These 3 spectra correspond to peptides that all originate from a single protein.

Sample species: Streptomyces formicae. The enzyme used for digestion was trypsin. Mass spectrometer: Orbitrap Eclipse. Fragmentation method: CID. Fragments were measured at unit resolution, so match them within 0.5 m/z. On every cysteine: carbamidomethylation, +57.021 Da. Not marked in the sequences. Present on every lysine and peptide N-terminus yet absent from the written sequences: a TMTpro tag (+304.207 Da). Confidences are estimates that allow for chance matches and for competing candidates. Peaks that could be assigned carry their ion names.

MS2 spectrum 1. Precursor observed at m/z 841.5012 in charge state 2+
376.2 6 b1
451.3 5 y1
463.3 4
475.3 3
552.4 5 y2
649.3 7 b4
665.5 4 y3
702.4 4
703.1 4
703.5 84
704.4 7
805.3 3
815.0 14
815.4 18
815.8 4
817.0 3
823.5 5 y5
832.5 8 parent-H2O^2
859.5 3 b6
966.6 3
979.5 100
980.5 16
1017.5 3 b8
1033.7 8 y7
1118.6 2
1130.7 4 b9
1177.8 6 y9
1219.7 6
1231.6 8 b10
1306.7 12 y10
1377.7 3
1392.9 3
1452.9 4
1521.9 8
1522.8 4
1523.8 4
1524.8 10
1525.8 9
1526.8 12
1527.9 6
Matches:
* AEGSPLSALTK | confident, 99%

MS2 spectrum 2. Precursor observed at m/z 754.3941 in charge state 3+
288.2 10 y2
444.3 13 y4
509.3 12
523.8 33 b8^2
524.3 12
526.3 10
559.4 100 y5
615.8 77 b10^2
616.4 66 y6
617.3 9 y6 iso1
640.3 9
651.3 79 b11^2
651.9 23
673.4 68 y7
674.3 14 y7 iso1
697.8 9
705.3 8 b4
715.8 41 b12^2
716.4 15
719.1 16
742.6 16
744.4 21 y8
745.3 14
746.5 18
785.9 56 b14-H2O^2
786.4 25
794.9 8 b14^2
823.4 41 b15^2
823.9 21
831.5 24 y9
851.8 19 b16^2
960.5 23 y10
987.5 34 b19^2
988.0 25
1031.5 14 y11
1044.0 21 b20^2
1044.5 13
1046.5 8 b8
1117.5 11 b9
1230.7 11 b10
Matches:
* EAAEAAQAALAESAGGDGVLR | confident, 99%

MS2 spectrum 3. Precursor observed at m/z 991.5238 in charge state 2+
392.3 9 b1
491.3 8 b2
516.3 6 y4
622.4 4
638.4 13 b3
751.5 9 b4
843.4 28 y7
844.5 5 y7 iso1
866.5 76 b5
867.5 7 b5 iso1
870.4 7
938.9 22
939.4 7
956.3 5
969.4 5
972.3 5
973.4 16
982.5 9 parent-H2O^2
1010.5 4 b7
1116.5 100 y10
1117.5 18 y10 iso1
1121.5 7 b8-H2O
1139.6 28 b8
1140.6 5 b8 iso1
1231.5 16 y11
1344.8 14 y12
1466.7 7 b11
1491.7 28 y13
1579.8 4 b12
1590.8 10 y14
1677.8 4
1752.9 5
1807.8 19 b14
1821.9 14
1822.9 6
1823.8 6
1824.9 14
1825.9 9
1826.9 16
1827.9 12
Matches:
* SVFLDGSEPTELLDR | confident, 99%

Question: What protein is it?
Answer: Uncharacterized protein (KY5_6434c, A0A291QIN8).

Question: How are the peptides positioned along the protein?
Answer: SVFLDGSEPTELLDR (258-272), EAAEAAQAALAESAGGDGVLR (333-353), AEGSPLSALTK (362-372).

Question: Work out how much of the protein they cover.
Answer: 47 of 382 residues covered (12%).